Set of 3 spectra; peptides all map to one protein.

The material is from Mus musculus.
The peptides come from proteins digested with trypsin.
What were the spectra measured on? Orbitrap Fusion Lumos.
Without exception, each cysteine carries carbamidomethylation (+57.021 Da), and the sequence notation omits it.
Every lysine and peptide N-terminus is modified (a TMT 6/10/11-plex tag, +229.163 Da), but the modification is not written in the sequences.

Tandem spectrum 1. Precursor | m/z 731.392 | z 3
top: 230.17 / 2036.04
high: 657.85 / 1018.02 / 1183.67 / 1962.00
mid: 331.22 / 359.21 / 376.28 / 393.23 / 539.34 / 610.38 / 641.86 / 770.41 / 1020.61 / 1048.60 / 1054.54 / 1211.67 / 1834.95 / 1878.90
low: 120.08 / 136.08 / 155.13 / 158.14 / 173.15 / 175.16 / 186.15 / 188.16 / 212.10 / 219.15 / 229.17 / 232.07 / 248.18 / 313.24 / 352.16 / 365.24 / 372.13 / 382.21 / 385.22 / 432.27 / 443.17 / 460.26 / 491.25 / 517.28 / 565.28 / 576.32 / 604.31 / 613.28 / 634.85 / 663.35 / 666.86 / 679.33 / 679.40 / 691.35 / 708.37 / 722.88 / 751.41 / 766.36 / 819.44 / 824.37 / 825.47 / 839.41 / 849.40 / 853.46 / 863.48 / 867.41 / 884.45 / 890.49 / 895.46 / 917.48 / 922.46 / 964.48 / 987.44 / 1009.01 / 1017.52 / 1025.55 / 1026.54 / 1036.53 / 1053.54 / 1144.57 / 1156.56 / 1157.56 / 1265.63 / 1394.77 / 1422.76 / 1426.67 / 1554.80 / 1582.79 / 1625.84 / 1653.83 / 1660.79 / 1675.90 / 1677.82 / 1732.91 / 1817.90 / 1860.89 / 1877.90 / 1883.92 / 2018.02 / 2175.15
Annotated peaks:
376.28 y1 +K
539.34 y2 +Y
610.38 y3 +A
770.41 y4 +C
884.45 y5 +N
491.25 y6²⁺ +P
1144.57 y7 +Y
751.41 y8²⁺ +K
1675.90 y10 +SS
1732.91 y11 +G
917.48 y12²⁺ +T
359.21 b1 +E
460.26 b2 +T
517.28 b3 +G
604.31 b4 +S
691.35 b5 +S
1048.60 b6 +K
1211.67 b7 +Y
1422.76 b9 +PN
1582.79 b10 +C
1653.83 b11 +A
964.48 y6-NH3
331.22 a1
432.27 a2
576.32 a4
663.35 a5
1020.61 a6
1183.67 a7
1394.77 a9
1554.80 a10
1625.84 a11
372.13 int PNC
443.17 int PNCA
136.08 imm(Y)
230.17 tag ion
Shortlist:
- ETGSSKYPNCAYK (confidence 99%)

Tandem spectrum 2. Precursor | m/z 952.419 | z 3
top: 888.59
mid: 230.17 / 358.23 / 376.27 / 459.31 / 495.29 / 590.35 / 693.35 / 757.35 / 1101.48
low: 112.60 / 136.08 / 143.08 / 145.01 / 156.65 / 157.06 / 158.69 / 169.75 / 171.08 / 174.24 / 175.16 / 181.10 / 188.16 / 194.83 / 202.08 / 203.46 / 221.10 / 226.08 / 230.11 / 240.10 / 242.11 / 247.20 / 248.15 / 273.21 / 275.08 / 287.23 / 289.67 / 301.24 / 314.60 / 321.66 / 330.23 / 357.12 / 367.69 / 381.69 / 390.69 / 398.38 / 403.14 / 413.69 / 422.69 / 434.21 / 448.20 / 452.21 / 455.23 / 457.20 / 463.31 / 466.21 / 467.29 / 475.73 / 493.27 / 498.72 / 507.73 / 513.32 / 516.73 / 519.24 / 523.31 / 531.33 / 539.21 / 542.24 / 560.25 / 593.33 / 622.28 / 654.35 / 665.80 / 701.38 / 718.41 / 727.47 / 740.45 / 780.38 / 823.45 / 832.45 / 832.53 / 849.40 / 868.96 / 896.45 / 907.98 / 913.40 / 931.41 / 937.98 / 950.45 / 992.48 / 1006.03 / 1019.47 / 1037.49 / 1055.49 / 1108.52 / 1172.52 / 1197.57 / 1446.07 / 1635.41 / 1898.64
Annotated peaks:
376.27 y1 +K
523.31 y2 +M[Oxidation]
654.35 y3 +M
896.45 y5 +NQ
358.23 b1 +Q
495.29 b2 +H
248.15 b2²⁺
321.66 b3²⁺ +M[Oxidation]
757.35 b4 +D
422.69 b5²⁺ +S
931.41 b6 +S
466.21 b6²⁺
516.73 b7²⁺ +T
560.25 b8²⁺ +S
459.31 y2-CH4SO
590.35 y3-CH4SO
718.41 y4-CH4SO
832.45 y5-CH4SO
992.48 y6-CH4SO
693.35 b4-CH4SO
780.38 b5-CH4SO
413.69 b5-H2O²⁺
913.40 b6-H2O
457.20 b6-H2O²⁺
507.73 b7-H2O²⁺
1055.49 b8-CH4SO
1101.48 b8-H2O
1172.52 b9-H2O
1197.57 b10-CH4SO
622.28 b10-H2O²⁺
665.80 b11-H2O²⁺
330.23 a1
467.29 a2
230.11 int SAA
403.14 int CNQ
136.08 imm(Y)
230.17 tag ion
Shortlist:
- QHM[Oxidation]DSSTSAASSSNYCNQMM[Oxidation]K (confidence 98%)

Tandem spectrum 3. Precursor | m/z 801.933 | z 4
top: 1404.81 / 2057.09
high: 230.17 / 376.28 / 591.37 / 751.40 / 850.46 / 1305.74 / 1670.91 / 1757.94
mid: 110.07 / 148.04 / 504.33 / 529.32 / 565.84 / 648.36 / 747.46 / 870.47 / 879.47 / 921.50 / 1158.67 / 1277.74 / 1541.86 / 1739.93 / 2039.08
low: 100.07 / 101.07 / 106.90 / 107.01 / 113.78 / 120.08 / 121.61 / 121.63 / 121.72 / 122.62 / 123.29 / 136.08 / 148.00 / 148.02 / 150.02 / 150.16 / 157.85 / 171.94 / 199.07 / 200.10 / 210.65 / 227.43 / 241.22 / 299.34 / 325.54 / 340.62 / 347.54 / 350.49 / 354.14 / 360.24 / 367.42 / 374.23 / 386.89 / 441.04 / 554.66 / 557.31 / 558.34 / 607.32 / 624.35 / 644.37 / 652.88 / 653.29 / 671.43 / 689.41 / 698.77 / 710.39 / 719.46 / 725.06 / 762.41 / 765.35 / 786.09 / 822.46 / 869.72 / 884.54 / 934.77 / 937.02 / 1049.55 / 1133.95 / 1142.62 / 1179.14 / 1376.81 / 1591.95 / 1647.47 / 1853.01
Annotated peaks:
376.28 y1 +K
504.33 y2 +Q
591.37 y3 +S
751.40 y4 +C
850.46 y5 +V
921.50 y6 +A
1049.55 y7 +Q
747.46 b2 +CK
374.23 b2²⁺
529.32 b5²⁺ +PVN
1158.67 b6 +T
1305.74 b7 +F
1404.81 b8 +V
1541.86 b9 +H
1670.91 b10 +E
1757.94 b11 +S
879.47 b11²⁺
624.35 b12³⁺ +L
2057.09 b14 +AD
1142.62 b16²⁺ +VQ
644.37 b7-H2O²⁺
1739.93 b11-H2O
870.47 b11-H2O²⁺
1853.01 b12-H2O
2039.08 b14-H2O
719.46 a2
1277.74 a7
1376.81 a8
200.10 int QA
354.14 int HES
101.07 imm(Q)
110.07 imm(H)
120.08 imm(F)
230.17 tag ion
Shortlist:
- CKPVNTFVHESLADVQAVCSQK (confidence 99%)

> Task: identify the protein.
Ribonuclease pancreatic (RNASE1, P61823, Bos taurus).

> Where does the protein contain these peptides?
QHMDSSTSAASSSNYCNQMMK (37-57), CKPVNTFVHESLADVQAVCSQK (66-87), ETGSSKYPNCAYK (112-124).

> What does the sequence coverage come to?
56 of 150 residues; coverage 37%.